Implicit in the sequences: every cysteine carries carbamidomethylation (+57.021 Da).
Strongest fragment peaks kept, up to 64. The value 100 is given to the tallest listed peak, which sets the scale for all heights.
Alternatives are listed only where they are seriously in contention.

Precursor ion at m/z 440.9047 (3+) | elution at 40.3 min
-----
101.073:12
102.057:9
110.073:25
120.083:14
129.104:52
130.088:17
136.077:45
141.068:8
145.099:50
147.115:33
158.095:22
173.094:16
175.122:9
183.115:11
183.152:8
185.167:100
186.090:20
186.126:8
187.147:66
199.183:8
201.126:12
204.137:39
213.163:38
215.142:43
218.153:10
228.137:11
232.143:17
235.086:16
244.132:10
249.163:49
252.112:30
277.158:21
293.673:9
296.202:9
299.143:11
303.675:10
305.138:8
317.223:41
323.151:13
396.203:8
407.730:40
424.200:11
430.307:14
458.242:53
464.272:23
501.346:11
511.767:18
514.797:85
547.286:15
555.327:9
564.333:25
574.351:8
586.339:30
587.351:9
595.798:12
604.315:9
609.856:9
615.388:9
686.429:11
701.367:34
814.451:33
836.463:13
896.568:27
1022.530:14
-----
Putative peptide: INAGEDFDKLAK [fairly high, 90%]
Modifications: none | Chemical formula: C58H93N15O20 | Calculated monoisotopic mass: 1319.6721 Da | Share of listed intensity explained: 17% | From protein: Foldase protein PrsA (prsA, A0AAW9K2S6) | Residues: 160-171 | Organism: Carnobacterium maltaromaticum | Precursor neutral mass: 1319.692 Da
Interpreted peaks: y1 +K (147.115); y2 +A (218.153); y7 (836.463); y9 +GE (1022.530); y9++ (511.767); y10++ +A (547.286); y11++ +N (604.315); b2 +IN (228.137); y1-H2O (129.104); y1-NH3 (130.088); y2-NH3 (201.126); y11-NH3++ (595.798); imm. E (102.057); imm. F (120.083)
Likely co-fragmented peptide: TANHPLANAILGK [z=3] - b2 (173.094); y2 (204.137); y3 (317.223); b4 (424.200); y4 (430.307); y5 (501.346); y6 (615.388); y7 (686.429); y9 (896.568)

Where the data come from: Sample details: material: bacterial cells; medium: meat simulation medium; time: exponential growth phase. Enzyme: trypsin. Spectra were acquired by HCD fragmentation; the instrument was Q Exactive HF-X.